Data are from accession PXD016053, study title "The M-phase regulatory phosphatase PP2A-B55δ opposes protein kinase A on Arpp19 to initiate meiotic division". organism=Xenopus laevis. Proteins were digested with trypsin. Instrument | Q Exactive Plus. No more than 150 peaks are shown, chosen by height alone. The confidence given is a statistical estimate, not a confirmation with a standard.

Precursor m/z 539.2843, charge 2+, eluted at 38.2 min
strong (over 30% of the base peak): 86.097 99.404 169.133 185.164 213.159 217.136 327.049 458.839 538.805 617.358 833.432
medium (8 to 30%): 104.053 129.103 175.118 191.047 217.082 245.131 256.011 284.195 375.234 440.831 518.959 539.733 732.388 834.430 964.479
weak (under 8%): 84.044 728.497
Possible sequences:
  LMTDLEISR, almost certain
Chemical formula: C45H80N12O16S; Precursor mass error: +0.4 ppm; Bond coverage: 6 of 8; Precursor neutral mass: 1076.554 Da; Order taken from the database: L5-E6, I7-S8
Labelled peaks:
* 84.044 = immonium E-H2O
* 86.097 = immonium L/I
* 104.053 = immonium M
* 175.118 = y1
* 217.082 = internal TD
* 217.136 = a2
* 245.131 = b2
* 375.234 = y3
* 617.358 = y5
* 732.388 = y6
* 833.432 = y7
* 834.430 = y7 13C
* 964.479 = y8